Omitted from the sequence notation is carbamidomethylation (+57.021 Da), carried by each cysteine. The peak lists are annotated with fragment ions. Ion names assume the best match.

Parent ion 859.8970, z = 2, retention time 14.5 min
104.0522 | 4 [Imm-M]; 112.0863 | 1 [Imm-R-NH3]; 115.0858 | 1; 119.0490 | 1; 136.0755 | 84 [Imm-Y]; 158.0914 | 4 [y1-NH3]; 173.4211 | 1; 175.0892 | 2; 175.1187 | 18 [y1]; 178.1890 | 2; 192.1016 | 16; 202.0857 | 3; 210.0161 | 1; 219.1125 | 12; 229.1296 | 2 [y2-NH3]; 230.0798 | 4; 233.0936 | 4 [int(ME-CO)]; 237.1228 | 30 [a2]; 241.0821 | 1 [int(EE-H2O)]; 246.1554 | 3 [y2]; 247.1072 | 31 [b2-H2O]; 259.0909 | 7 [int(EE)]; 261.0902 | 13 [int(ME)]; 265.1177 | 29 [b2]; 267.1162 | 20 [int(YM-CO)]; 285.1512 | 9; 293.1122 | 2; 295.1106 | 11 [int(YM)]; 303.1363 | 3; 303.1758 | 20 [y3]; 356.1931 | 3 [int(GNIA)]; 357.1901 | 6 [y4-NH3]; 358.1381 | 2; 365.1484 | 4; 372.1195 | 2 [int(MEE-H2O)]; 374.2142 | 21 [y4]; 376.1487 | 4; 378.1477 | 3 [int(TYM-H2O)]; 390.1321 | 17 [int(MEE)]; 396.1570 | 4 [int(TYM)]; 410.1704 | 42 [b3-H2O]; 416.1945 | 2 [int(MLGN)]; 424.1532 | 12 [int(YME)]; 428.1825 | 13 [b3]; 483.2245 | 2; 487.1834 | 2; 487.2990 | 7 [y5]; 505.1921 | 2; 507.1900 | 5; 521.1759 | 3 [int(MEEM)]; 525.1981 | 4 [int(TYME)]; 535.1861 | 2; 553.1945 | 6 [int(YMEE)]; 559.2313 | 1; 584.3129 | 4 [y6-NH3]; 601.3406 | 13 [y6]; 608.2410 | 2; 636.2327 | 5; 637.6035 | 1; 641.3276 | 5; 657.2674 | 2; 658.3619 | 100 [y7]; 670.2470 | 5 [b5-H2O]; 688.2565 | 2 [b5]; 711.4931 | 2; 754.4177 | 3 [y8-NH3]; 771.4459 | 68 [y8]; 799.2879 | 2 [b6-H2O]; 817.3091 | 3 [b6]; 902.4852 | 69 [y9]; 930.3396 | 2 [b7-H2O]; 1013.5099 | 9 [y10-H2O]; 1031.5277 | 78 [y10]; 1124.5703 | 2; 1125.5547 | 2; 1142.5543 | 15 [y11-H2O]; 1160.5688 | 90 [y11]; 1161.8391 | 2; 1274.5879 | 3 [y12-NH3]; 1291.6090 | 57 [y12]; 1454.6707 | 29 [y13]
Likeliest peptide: YTYMEEMLGNIAGAR 99%
Molecular formula: C74H115N19O24S2 | Calculated mass: 1717.7804 Da | Explained intensity: 90% | Backbone bonds with an ion: 13 of 14 | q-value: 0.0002 | Stretches of unproven order: Y1-T2

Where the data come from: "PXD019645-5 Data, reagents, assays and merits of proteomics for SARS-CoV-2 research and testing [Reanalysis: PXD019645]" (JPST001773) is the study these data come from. The digesting enzyme was trypsin. Instrument for these spectra: Orbitrap Fusion Lumos.